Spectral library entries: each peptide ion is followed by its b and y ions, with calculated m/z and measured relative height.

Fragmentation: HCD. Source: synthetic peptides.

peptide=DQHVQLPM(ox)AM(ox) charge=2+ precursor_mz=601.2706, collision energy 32
(721.363) 100 = b6; (166.053) 92 = y1; (608.279) 90 = b5; (481.179) 89 = y4; (237.090) 76 = y2; (381.152) 64 = b3; (480.220) 53 = b4; (409.711) 27 = b7++; (965.451) 17 = b8; (384.126) 11 = y3
(483.229) 10 = b8++; (594.263) 8 = y5; (818.416) 7 = b7; (1036.488) 7 = b9; (244.093) 5 = b2; (361.185) 4 = b6++

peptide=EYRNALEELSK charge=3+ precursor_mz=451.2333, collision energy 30
(605.314) 100 = y5; (234.145) 58 = y2; (634.294) 46 = b5; (476.271) 32 = y4; (347.229) 30 = y3; (147.113) 19 = y1; (718.398) 17 = y6; (563.257) 11 = b4; (747.378) 10 = b6; (611.825) 8 = y10++
(530.293) 6 = y9++; (317.651) 5 = b5++; (876.421) 5 = b7; (449.214) 2 = b3

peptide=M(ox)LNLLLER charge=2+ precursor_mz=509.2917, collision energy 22
(757.457) 100 = y6; (261.127) 50 = b2; (530.330) 44 = y4; (417.246) 39 = y3; (643.414) 32 = y5; (488.254) 21 = b4; (304.162) 20 = y2; (375.170) 20 = b3; (601.338) 10 = b5; (870.541) 10 = y7
(175.119) 9 = y1; (714.422) 5 = b6; (843.464) 2 = b7

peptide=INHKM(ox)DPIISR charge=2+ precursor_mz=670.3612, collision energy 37
(585.372) 100 = y5; (175.119) 16 = y1; (365.193) 14 = b3; (847.434) 11 = y7; (556.798) 10 = y9++; (700.399) 10 = y6; (975.529) 6 = y8; (262.151) 5 = y2; (375.235) 4 = y3; (613.819) 4 = y10++
(493.288) 3 = b4; (755.350) 3 = b6; (228.134) 2 = b2; (488.268) 1 = y8++

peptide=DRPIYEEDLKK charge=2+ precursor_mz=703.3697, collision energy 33
(1018.448) 100 = b8; (1131.532) 44 = b9; (147.113) 31 = y1; (645.856) 28 = y10++; (1259.627) 22 = b10; (388.292) 21 = y3; (903.421) 21 = b7; (275.208) 20 = y2; (1134.604) 15 = y9; (272.135) 13 = b2
(482.272) 9 = b4; (774.378) 9 = b6; (632.361) 4 = y5; (924.467) 4 = y7; (452.214) 3 = b7++; (509.727) 3 = b8++; (630.317) 3 = b10++; (645.336) 3 = b5

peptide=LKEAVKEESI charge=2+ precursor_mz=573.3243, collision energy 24
(904.462) 100 = y8; (516.782) 49 = y9++; (242.186) 47 = b2; (507.777) 30 = b9++; (775.420) 26 = y7; (605.314) 23 = y5; (541.334) 17 = b5; (371.229) 15 = b3; (704.383) 14 = y6; (219.134) 13 = y2
(927.515) 12 = b8; (464.261) 8 = b8++; (442.266) 7 = b4; (669.429) 6 = b6; (1014.547) 5 = b9; (132.102) 4 = y1; (477.219) 4 = y4; (798.472) 4 = b7; (1032.557) 4 = y9; (348.177) 2 = y3

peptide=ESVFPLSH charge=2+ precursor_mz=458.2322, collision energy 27
(156.077) 100 = y1; (453.246) 88 = y4; (600.314) 29 = y5; (243.109) 27 = y2; (217.082) 15 = b2; (300.661) 8 = y5++; (699.382) 7 = y6; (227.126) 6 = y4++; (356.193) 5 = y3; (316.150) 3 = b3
(786.414) 2 = y7

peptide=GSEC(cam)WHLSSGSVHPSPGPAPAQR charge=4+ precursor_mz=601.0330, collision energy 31
(471.267) 100 = y4; (881.884) 48 = b17++; (793.432) 31 = y8; (236.137) 30 = y4++; (397.219) 28 = y8++; (977.516) 25 = y10; (766.384) 18 = y16++; (753.024) 17 = y21+++; (710.010) 15 = y20+++; (489.262) 12 = y10++
(822.926) 12 = y17++; (145.061) 10 = b2; (696.379) 10 = y7; (853.373) 10 = b16++; (175.119) 9 = y1; (374.215) 9 = y3; (594.640) 9 = y18+++; (320.182) 8 = y6++; (542.305) 8 = y5; (722.868) 8 = y15++
(639.357) 7 = y6; (656.666) 5 = y19+++; (880.464) 5 = y9; (557.791) 4 = y11++; (1424.601) 4 = b13; (303.178) 3 = y2; (440.735) 3 = y9++; (757.272) 3 = b6; (804.847) 3 = b15++; (891.456) 3 = y18++
(965.929) 3 = b19++; (644.288) 2 = b19+++; (712.804) 2 = b13++; (782.034) 2 = y22+++; (870.356) 2 = b7; (957.388) 2 = b8; (1014.455) 2 = b20++; (1044.420) 2 = b9; (274.103) 1 = b3

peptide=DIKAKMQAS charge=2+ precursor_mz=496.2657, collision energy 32
(763.413) 100 = y7; (635.318) 90 = y6; (382.210) 82 = y7++; (438.752) 39 = y8++; (106.050) 23 = y1; (564.281) 22 = y5; (177.087) 21 = y2; (428.250) 21 = b4; (229.118) 20 = b2; (443.744) 16 = b8++
(436.186) 8 = y4; (305.146) 7 = y3; (556.345) 6 = b5; (815.444) 6 = b7; (408.226) 5 = b7++; (687.386) 5 = b6; (357.213) 4 = b3; (886.482) 3 = b8; (344.197) 1 = b6++

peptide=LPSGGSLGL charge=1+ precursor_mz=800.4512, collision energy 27
(687.367) 100 = y8; (612.335) 95 = b7; (499.251) 67 = b6; (669.357) 50 = b8; (412.219) 20 = b5; (211.144) 15 = b2; (503.282) 15 = y6; (590.314) 14 = y7; (298.176) 8 = b3; (355.198) 8 = b4
(302.207) 5 = y3; (446.261) 3 = y5; (389.239) 2 = y4; (189.123) 1 = y2

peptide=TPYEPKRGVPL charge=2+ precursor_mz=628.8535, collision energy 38
(766.493) 100 = y7; (229.155) 61 = y2; (1058.599) 47 = y9; (895.536) 35 = y8; (199.108) 18 = b2; (362.171) 14 = b3; (578.330) 13 = y10++; (383.750) 9 = y7++; (1155.652) 6 = y10; (491.214) 5 = b4
(529.803) 5 = y9++; (541.346) 5 = y5; (1028.552) 5 = b9; (929.484) 4 = b8